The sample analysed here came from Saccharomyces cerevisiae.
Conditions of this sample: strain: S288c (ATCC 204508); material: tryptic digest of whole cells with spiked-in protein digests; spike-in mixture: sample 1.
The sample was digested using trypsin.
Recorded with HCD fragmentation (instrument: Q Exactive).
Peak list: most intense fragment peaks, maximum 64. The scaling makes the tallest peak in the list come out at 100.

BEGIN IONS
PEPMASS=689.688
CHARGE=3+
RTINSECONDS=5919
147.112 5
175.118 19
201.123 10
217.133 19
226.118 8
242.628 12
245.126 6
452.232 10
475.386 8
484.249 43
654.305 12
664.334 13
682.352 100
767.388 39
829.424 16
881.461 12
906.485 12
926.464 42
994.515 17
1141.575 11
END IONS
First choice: SMAIHNIINFPFPTPPDR, 0.90
Modified residues: none; Explained intensity: 84%; Cleavages seen: 8 of 17; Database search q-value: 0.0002; Residues the ladder does not order: S1-N6, I8-N9, P13-T14, P15-D17
Fragment annotation:
* 175.12 = y(1)
* 217.13 = int(FP-CO)
* 242.63 = y(4)++
* 245.13 = int(FP)
* 484.25 = y(4)
* 654.31 = b(6)
* 664.33 = y(6)-H2O
* 682.35 = y(6)
* 767.39 = b(7)
* 829.42 = y(7)
* 926.46 = y(8)
* 994.52 = b(9)
* 1141.58 = b(10)